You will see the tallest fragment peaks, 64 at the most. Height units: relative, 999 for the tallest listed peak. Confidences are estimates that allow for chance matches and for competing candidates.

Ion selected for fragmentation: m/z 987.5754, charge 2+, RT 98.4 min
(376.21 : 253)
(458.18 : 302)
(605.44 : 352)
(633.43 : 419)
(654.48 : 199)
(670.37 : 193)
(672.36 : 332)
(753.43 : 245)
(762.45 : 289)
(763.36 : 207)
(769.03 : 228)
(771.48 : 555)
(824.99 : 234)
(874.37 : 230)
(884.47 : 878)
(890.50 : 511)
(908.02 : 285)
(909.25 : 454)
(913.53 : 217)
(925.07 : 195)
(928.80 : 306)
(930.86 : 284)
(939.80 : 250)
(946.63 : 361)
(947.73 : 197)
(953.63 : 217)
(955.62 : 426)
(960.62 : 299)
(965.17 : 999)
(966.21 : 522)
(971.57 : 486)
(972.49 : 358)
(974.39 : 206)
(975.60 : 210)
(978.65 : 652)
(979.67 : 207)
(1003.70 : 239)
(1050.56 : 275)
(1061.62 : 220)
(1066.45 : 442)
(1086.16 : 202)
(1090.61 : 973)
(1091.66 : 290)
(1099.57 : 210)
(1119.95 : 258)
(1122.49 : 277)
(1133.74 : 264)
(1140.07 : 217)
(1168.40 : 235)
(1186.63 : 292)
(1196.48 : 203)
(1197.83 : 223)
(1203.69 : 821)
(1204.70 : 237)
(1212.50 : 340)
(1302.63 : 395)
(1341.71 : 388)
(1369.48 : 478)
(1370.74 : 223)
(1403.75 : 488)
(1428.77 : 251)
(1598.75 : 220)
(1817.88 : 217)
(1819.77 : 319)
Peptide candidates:
1. (tmt)-C(nem)LTVLSLQESGLK(tmt) (very strong, 99%)
Mods: a TMT 6/10/11-plex tag on the N-terminus, N-ethylmaleimide on C1 and a TMT 6/10/11-plex tag on K13 | Calculated mass: 1973.1273 Da | Error: +4.5 ppm | Bond coverage: 11 of 12 | Precursor neutral mass: 1973.136 Da | Residues whose order the peaks leave open: G11-L12
Ion assignments:
(376.21 : 253) y1
(458.18 : 302) b1
(605.44 : 352) ?
(633.43 : 419) y4
(654.48 : 199) ?
(670.37 : 193) ?
(672.36 : 332) b3
(753.43 : 245) b4-H2O
(762.45 : 289) y5
(763.36 : 207) ?
(769.03 : 228) ?
(771.48 : 555) b4
(824.99 : 234) ?
(874.37 : 230) ?
(884.47 : 878) b5
(890.50 : 511) y6
(908.02 : 285) ?
(909.25 : 454) ?
(913.53 : 217) ?
(925.07 : 195) ?
(928.80 : 306) ?
(930.86 : 284) ?
(939.80 : 250) ?
(946.63 : 361) ?
(947.73 : 197) ?
(953.63 : 217) ?
(955.62 : 426) ?
(960.62 : 299) ?
(965.17 : 999) ?
(966.21 : 522) ?
(971.57 : 486) b6
(972.49 : 358) b6 isotope
(974.39 : 206) ?
(975.60 : 210) ?
(978.65 : 652) parent-H2O²⁺
(979.67 : 207) ?
(1003.70 : 239) y7
(1050.56 : 275) ?
(1061.62 : 220) ?
(1066.45 : 442) ?
(1086.16 : 202) ?
(1090.61 : 973) y8
(1091.66 : 290) y8 isotope
(1099.57 : 210) ?
(1119.95 : 258) ?
(1122.49 : 277) ?
(1133.74 : 264) ?
(1140.07 : 217) ?
(1168.40 : 235) ?
(1186.63 : 292) y9-NH3
(1196.48 : 203) ?
(1197.83 : 223) ?
(1203.69 : 821) y9
(1204.70 : 237) y9 isotope
(1212.50 : 340) ?
(1302.63 : 395) y10
(1341.71 : 388) b9
(1369.48 : 478) ?
(1370.74 : 223) ?
(1403.75 : 488) y11
(1428.77 : 251) b10
(1598.75 : 220) b12
(1817.88 : 217) ?
(1819.77 : 319) ?

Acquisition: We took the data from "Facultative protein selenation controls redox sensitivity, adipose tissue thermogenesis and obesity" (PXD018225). The sample originates from Mus musculus. Digestion enzyme: trypsin. Fragmentation: CID; instrument: LTQ Orbitrap Velos. Fragment masses are of low resolution, good to about 0.5 m/z.